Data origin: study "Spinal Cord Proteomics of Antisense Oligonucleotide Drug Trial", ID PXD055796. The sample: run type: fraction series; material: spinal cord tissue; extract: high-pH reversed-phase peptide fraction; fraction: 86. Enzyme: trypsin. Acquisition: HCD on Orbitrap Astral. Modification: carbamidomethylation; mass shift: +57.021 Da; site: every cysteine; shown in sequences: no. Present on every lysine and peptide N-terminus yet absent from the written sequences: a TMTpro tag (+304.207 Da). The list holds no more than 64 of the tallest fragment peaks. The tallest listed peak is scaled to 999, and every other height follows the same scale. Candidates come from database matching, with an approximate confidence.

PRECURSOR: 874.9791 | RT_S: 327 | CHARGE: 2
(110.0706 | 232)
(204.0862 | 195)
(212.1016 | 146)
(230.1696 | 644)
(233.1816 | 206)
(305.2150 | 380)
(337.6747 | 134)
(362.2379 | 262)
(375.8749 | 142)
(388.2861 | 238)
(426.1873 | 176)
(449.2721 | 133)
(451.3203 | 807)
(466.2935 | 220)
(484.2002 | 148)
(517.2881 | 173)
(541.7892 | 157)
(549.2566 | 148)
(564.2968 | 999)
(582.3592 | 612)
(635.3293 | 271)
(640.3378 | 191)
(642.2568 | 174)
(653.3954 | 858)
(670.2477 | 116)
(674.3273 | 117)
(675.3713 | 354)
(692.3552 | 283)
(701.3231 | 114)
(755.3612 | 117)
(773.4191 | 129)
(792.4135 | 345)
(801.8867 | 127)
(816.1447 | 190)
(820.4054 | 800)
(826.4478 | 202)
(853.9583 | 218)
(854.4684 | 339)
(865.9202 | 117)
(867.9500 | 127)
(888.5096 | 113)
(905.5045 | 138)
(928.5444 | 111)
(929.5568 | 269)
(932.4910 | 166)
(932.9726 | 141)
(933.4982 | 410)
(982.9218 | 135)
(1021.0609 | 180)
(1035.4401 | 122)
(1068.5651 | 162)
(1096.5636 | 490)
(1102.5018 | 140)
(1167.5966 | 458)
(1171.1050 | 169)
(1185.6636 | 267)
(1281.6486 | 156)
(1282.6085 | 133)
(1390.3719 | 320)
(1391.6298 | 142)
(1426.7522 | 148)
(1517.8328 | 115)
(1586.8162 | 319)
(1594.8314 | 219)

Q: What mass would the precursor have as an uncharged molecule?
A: 1747.944 Da; that is (m/z − 1.00728) times 2.

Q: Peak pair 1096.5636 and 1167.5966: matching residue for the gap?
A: Subtraction gives 71.0330, which matches the residue mass of alanine (A) (71.0371).

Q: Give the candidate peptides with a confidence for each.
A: GSDAGQLYAMK
Match confidence: confident, 99%

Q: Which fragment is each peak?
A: 564.30 b3, 653.40 y3, 451.32 y1, 820.41 b6, 582.36 y2, 1096.56 b8, 1167.60 b9, 933.50 b7, 305.22 whole tag, 792.41 a6, 692.36 b5, 635.33 b4, 929.56 y5, 1185.66 y8, 362.24 b1, 1068.57 a8, 905.50 a7, 449.27 b2

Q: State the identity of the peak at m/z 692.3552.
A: m/z 692.3552 represents b5, namely the first 5 residues (GSDAG), charge 1+.

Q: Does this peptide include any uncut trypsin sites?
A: There are none.

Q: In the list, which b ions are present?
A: b1, b2, b3, b4, b5, b6, b7, b8 and b9.

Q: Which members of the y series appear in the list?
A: y1, y2, y3, y5 and y8.